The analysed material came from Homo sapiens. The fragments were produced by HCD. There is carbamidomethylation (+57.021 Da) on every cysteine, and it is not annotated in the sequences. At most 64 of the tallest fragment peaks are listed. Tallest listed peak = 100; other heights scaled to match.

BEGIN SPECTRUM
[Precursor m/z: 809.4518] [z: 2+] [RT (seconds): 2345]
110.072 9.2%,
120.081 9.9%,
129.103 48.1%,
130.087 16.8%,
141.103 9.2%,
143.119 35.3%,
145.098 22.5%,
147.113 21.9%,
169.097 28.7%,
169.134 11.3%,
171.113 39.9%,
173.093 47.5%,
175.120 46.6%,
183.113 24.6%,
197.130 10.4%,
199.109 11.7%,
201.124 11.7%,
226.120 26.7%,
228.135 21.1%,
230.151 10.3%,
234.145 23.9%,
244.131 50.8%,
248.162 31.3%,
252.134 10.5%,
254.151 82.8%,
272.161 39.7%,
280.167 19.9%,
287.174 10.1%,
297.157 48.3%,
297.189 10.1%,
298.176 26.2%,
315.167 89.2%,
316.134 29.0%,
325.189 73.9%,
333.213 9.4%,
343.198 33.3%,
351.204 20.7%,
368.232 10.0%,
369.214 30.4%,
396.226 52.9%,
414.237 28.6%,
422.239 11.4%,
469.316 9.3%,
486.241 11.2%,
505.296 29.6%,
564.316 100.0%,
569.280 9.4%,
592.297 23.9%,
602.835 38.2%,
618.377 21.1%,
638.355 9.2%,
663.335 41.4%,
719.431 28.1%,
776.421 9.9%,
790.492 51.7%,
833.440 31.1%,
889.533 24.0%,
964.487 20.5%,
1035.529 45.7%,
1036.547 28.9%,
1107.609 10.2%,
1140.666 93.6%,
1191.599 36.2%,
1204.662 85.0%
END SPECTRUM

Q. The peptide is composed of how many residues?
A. It contains 17 residues.

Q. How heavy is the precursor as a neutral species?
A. Computed: 1616.889 Da. Method: (m/z − 1.00728) × 2.

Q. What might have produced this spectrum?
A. {"AVTAAPAM(ox)VATLGTVTK": "high, 99%"}

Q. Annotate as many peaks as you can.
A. 564.316 [b_7-18]; 1140.666 [y_12-64]; 1204.662 [y_12]; 254.151 [b_3-18]; 325.189 [b_4-18]; 396.226 [b_5-18]; 244.131 [internal TAA]; 129.103 [y_1-18]; 173.093 [internal TA]; 171.113 [b_2]; 272.161 [b_3]; 602.835 [y_12^2]; 143.119 [a_2]; 343.198 [b_4]; 248.162 [y_2]; 505.296 [y_5]; 316.134 [internal PAM(ox)]; 169.097 [internal AP]; 414.237 [b_5]; 719.431 [y_7]; 226.120 [internal TAA-18]; 183.113 [internal VT-18]; 889.533 [y_9]; 145.098 [internal TA-28]; 147.113 [y_1]; 618.377 [y_6]; 130.087 [y_1-17]; 201.124 [internal VT]; 486.241 [internal PAM(ox)VA]; 230.151 [y_2-18]; 1107.609 [y_11]; 638.355 [y_13^2]; 141.103 [internal AP-28]

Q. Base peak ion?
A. Peak m/z 564.316 -> b_7-18: the first 7 residues (AVTAAPA), charge 1+ after loss of water.

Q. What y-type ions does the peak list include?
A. y1, y2, y5, y6, y7, y9, y11, y12 and y13.